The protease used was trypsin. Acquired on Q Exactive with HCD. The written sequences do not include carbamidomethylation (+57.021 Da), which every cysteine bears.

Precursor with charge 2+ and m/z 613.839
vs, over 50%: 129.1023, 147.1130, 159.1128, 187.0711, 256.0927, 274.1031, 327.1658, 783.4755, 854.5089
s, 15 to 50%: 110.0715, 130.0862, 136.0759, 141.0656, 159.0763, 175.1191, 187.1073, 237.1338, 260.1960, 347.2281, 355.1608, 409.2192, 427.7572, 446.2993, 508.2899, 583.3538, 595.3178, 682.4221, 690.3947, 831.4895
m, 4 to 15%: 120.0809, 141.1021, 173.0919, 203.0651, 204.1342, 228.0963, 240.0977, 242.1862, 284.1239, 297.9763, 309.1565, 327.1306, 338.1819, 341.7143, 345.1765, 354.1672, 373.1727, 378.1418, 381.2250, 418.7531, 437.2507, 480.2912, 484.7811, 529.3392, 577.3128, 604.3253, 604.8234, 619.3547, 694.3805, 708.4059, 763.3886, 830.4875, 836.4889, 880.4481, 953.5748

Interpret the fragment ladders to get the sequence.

Precursor: m/z 613.839; charge: 2+; neutral mass: 1225.663 Da.

y ladder, read from the C-terminal end, beginning with water plus a proton (19.018):
y1 147.1130: +128.0952 = K
y2 260.1960: +113.0830 = L/I
y3 347.2281: +87.0321 = S
y4 446.2993: +99.0712 = V
y5 583.3538: +137.0545 = H
y6 682.4221: +99.0683 = V
y7 783.4755: +101.0534 = T
y8 854.5089: +71.0334 = A
y9 953.5748: +99.0659 = V
What is left from the last y ion to MH+: 273.10 = perhaps C(+57.02) + L/I, or S + W (order unknown)

b series, reading in from the N-terminus, initial value a proton (1.007):
b(n) 187.0711: +186.0638 = perhaps W, or A + D, or E + G (order unknown)
b(n) 274.1031: +87.0320 = S
b(n) 373.1727: +99.0696 = V
b(n) 880.4481: +507.2754 = unidentified residues
Last b -> MH+ - H2O (whole peptide): 328.21 = unidentified residues

Sequence with mass gaps: [186.0638]SVATVHVSLK. L is written for L/I.

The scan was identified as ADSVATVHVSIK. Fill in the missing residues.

AD accounts for the 186.0638 gap (calc. 186.064).
The peptide's calculated mass is 1225.667 Da.

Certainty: 0.99
Identified fragments:
110.0715: Imm-H
129.1023: y(1)-H2O
130.0862: y(1)-NH3
147.1130: y(1)
159.0763: a(2)
159.1128: internal SV-CO
173.0919: internal AT
187.0711: b(2)
187.1073: internal SV
203.0651: internal DS
237.1338: internal VH
242.1862: y(2)-H2O
256.0927: b(3)-H2O
260.1960: y(2)
274.1031: b(3)
338.1819: internal TVH
341.7143: y(6)(2+)
345.1765: a(4)
347.2281: y(3)
355.1608: b(4)-H2O
373.1727: b(4)
409.2192: internal ATVH
418.7531: y(8)-H2O(2+)
427.7572: y(8)(2+)
437.2507: internal TVHV
446.2993: y(4)
583.3538: y(5)
682.4221: y(6)
783.4755: y(7)
836.4889: y(8)-H2O
854.5089: y(8)
880.4481: b(9)
953.5748: y(9)